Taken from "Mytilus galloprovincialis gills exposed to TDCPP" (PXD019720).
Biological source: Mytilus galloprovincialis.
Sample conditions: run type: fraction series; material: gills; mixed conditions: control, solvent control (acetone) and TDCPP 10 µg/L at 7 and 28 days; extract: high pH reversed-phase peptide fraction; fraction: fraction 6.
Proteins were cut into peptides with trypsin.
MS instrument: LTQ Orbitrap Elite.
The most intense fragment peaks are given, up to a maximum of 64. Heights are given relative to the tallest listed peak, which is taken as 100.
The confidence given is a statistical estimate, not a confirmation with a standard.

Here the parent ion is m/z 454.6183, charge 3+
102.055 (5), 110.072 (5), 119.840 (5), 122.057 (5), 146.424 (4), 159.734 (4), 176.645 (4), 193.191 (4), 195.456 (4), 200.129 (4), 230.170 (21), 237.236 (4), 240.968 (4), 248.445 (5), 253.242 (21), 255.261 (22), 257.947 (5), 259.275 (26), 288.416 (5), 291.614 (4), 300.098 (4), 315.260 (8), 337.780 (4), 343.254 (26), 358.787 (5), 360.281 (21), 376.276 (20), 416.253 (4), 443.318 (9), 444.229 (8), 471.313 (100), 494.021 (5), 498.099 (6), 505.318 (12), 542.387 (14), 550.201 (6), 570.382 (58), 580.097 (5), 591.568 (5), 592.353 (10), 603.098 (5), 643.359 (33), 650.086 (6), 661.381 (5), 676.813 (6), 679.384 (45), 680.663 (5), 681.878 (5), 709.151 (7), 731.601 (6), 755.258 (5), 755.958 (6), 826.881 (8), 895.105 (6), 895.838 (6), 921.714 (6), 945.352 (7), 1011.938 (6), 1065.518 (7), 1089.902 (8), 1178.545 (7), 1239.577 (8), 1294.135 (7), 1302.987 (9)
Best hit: (tmt)-LQVLSSEK(tmt), probability 99%
Precursor mass error: -0.1 ppm | Intensity explained: 46% | Observed mass: 1360.833 Da
Ion assignments: b2 471.313; b3 570.382; y4 679.384; b1 343.254; intact tag 230.170; y1 376.276; a3 542.387; y2 505.318; y3 592.353; a2 443.318; a1 315.260; E immonium 102.055